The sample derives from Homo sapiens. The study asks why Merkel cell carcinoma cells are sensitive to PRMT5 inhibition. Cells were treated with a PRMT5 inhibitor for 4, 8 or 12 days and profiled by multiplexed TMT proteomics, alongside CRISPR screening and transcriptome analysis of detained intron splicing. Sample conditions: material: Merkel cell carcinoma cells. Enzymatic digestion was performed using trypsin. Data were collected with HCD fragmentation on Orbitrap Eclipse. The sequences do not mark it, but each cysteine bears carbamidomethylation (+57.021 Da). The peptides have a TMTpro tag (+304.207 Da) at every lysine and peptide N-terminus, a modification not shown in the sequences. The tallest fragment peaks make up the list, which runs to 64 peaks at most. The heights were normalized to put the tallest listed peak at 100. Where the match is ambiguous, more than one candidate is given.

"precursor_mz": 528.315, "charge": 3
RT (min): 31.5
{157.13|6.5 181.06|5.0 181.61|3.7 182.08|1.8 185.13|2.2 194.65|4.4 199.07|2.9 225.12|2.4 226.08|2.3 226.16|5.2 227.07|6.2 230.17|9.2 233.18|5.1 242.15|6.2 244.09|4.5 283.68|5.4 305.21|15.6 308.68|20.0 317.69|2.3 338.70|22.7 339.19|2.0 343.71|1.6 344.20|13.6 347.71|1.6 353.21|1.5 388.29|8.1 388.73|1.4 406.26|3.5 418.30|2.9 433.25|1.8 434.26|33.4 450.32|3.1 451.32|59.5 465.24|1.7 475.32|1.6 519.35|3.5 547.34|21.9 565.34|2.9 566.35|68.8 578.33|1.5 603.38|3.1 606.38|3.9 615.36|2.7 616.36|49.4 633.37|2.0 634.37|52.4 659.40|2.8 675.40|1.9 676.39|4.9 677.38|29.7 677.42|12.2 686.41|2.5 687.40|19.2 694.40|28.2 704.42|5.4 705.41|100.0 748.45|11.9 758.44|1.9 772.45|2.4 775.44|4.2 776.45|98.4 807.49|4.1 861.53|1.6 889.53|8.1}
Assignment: ELSAALQDK
Estimated probability: 99%
Modifications: only the fixed ones
Molecular formula: C57[13C]14H121N13[15N]4O22
Calculated monoisotopic mass: 1581.9223 Da
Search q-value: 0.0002
Protein match: Nuclear mitotic apparatus protein 1 (NUMA1, Q14980)
Location: 365-373
Organism: Homo sapiens
Stretches of unproven order: none
Annotation: 705.41 = b4 | 776.45 = b5 | 566.35 = y2 | 451.32 = y1 | 634.37 = b3 | 616.36 = b3-H2O | 434.26 = b1 | 677.38 = y3-NH3 | 694.40 = y3 | 338.70 = y3-H2O++ | 547.34 = b2 | 687.40 = b4-H2O | 305.21 = whole tag | 677.42 = a4 | 748.45 = a5 | 889.53 = b6 | 157.13 = int(AL-CO) | 242.15 = int(LQ) | 283.68 = y2++ | 226.16 = y1++ | 676.39 = y3-H2O | 244.09 = int(QD) | 807.49 = y4 | 606.38 = a3 | 406.26 = a1 | 519.35 = a2 | 185.13 = int(AL) | 339.19 = y3-NH3++ | 758.44 = b5-H2O | 347.71 = y3++ | 861.53 = a6